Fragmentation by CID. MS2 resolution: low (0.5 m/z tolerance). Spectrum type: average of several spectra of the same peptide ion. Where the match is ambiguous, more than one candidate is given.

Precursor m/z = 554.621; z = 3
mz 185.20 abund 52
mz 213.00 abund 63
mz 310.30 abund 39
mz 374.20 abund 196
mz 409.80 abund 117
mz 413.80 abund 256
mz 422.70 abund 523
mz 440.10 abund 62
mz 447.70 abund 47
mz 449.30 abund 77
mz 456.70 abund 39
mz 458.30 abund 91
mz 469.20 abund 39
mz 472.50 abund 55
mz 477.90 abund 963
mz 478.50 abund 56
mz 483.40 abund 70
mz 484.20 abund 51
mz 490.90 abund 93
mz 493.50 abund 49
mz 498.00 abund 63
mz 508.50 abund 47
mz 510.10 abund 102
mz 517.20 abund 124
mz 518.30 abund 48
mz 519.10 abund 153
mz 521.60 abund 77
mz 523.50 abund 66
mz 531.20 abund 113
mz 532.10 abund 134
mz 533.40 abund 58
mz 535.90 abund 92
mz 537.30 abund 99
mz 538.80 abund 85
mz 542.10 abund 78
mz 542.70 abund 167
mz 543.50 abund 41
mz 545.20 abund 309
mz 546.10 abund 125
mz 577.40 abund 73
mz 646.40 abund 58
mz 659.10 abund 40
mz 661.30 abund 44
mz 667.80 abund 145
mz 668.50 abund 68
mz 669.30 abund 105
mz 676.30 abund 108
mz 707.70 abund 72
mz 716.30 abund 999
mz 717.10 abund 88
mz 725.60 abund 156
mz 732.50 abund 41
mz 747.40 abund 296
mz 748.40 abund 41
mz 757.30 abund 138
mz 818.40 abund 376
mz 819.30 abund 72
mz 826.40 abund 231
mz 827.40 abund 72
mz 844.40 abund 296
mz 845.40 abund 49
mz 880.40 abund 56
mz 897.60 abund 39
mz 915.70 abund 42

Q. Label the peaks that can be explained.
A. 517.20 -> y4 | 646.40 -> y5 | 844.40 -> y7 | 422.70 -> y7++ | 725.60 -> y14++ | 213.00 -> b2 | 577.40 -> b6 | 676.30 -> b7 | 818.40 -> b9 | 409.80 -> b9++ | 826.40 -> y7-H2O | 667.80 -> y13-H2O++ | 374.20 -> b8++ or y6++ | 458.30 -> y8++ or b10++ | 747.40 -> b8 or y6 | 518.30 -> y4 isotope | 819.30 -> b9 isotope | 845.40 -> y7 isotope

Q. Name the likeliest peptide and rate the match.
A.
  DPPPGIVAAPTEDNLR (99%)

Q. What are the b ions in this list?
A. b2, b6, b7 and b9.